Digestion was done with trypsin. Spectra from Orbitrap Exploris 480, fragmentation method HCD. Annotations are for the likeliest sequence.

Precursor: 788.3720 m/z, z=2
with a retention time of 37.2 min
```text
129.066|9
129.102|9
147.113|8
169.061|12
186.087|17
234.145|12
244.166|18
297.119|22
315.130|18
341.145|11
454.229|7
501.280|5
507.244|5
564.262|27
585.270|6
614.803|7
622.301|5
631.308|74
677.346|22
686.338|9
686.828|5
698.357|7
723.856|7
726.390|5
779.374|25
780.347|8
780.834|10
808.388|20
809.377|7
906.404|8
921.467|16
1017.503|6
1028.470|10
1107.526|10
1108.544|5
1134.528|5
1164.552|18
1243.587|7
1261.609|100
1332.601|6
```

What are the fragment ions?
mz,ion
147.113,y1+ +K
234.145,y2+ +S
507.244,y5+ +GTD
564.262,y6+ +G
677.346,y7+ +L
808.388,y8+ +M
921.467,y9+ +L
1107.526,y11+ +GE
1164.552,y12+ +G
1261.609,y13+ +P
631.308,y13++
315.130,b3+ +EGQ
129.102,y1-H2O+
622.301,y13-H2O++
686.338,y14-H2O++
686.828,y14-NH3++
169.061,b2-H2O+
297.119,b3-H2O+
186.087,internal GQ
341.145,internal PGGE
454.229,internal PGGEL
585.270,internal PGGELM

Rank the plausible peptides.
EGQPGGELMLGGTDSK (secure, 99%)

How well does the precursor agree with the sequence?
Expected m/z 788.3696; deviation +3.1 ppm.